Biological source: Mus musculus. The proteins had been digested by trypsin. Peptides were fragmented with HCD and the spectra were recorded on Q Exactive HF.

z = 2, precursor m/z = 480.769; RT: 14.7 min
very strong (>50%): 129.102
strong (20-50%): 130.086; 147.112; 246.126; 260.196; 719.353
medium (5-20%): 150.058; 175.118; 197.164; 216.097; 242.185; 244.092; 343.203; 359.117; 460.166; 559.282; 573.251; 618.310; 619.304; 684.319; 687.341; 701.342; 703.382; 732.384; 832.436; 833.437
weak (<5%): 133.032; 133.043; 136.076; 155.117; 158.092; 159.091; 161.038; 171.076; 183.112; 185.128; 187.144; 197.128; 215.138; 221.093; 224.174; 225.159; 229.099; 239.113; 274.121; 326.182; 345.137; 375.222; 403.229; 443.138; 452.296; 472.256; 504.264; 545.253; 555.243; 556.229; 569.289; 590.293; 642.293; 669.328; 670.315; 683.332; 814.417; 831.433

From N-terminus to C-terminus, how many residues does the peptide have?
Residues: 8.

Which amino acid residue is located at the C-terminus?
Lysine, written K.

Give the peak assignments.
[(147.112, "y1+ +K"), (260.196, "y2+ +I"), (375.222, "y3+ +D"), (504.264, "y4+ +E"), (618.310, "y5+ +N"), (719.353, "y6+ +T"), (832.436, "y7+ +L"), (242.185, "b2+ +KL"), (701.342, "b6+"), (129.102, "y1-H2O+"), (130.086, "y1-NH3+"), (224.174, "b2-H2O+"), (225.159, "b2-NH3+"), (569.289, "b5-NH3+"), (683.332, "b6-H2O+"), (684.319, "b6-NH3+"), (472.256, "p-NH3++"), (345.137, "internal TNE"), (359.117, "internal NED"), (460.166, "internal TNED"), (833.437, "y7+ iso1")]

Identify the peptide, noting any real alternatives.
KLTNEDIK (confidence 0.99)